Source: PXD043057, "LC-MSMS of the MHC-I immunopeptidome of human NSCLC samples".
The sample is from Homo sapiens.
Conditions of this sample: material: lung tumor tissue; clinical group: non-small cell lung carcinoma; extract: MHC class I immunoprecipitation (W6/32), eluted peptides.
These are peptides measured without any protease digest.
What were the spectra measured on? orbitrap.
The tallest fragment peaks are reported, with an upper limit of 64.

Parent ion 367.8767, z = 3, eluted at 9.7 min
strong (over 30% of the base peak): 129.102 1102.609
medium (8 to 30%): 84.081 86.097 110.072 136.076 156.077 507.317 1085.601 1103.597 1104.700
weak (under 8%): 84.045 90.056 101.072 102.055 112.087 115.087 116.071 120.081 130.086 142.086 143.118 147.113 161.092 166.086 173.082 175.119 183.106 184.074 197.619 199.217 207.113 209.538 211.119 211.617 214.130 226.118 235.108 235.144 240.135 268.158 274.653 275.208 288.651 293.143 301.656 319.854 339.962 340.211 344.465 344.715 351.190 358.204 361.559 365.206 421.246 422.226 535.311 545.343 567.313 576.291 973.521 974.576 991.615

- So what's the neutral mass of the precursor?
  Using (m/z − 1.00728) × 3, the mass is 1100.608 Da.

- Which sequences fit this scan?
  ARHGLYEKK (almost certain, 99%)

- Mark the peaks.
  84.045 is Imm-E-H2O | 84.081 is Imm-K-NH3 | 86.097 is Imm-L/I | 102.055 is Imm-E | 110.072 is Imm-H | 112.087 is Imm-R-NH3 | 129.102 is y1-H2O | 130.086 is y1-NH3 | 136.076 is Imm-Y | 147.113 is y1 | 183.106 is b3++ | 211.119 is b2-NH3 | 211.617 is b4++ | 268.158 is b5++ | 275.208 is y2 | 351.190 is int(RHG) | 365.206 is b3 | 422.226 is b4 | 507.317 is a5 | 535.311 is b5 | 567.313 is y4

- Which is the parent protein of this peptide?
  Small ribosomal subunit protein eS24 (RPS24, P62847), residues 92 to 100.